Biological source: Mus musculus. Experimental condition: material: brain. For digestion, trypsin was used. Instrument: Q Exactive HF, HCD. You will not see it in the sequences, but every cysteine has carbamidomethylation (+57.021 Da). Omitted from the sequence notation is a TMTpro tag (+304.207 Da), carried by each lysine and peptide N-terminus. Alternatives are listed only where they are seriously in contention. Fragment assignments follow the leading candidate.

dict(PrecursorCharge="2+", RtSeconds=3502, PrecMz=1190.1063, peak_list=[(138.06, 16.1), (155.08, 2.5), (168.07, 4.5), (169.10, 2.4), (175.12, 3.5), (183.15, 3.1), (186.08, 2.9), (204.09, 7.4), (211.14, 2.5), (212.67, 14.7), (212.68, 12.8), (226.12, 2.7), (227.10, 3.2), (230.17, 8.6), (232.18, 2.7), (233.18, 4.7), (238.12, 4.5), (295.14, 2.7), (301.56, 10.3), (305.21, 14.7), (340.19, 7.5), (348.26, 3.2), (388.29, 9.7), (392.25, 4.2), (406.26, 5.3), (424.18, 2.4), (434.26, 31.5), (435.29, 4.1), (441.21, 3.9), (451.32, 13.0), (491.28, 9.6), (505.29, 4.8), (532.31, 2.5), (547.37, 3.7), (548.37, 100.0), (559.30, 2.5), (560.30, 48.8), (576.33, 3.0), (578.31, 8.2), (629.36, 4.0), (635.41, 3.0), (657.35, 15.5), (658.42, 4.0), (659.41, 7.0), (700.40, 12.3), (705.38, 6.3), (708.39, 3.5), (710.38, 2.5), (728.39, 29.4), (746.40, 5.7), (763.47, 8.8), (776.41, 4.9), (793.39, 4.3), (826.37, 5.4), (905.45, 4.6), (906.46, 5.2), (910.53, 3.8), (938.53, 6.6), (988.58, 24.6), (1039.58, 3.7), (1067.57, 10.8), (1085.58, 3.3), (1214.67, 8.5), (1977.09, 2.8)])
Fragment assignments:
| m/z | ion |
|---|---|
| 155.08 | internal PG |
| 169.10 | internal PA |
| 183.15 | internal PL-CO |
| 211.14 | internal PL |
| 226.12 | internal QP |
| 227.10 | internal EP |
| 305.21 | intact tag |
| 340.19 | internal PLE |
| 406.26 | a(1) |
| 434.26 | b(1) |
| 441.21 | internal PGASQ |
| 451.32 | y(1) |
| 491.28 | b(2) |
| 548.37 | y(2) |
| 560.30 | b(3)-H3PO4 |
| 657.35 | b(4)-H3PO4 |
| 658.42 | y(3)-H2O |
| 659.41 | y(3)-NH3 |
| 728.39 | b(5)-H3PO4 |
| 763.47 | y(4) |
| 826.37 | b(5) |
| 938.53 | b(7)-H3PO4 |
| 988.58 | y(7) |
| 1067.57 | b(8)-H3PO4 |
| 1214.67 | y(9) |
Top hit: EGS[Phospho]PAPLEPEPGASQPK
Probability: 0.99
Runners-up: none close
Modified residues: phosphorylation on S3 | Theoretical neutral mass: 2378.2016 Da | Cleavages seen: 8 of 16 | From protein: Forkhead box protein K2 (Foxk2, Q3UCQ1) | Protein positions: 387-403 | Precursor neutral mass: 2378.198 Da | Order not fixed by the main ion series: S3-A5, P6-E8, P9-E10, P11-A13, S14-Q15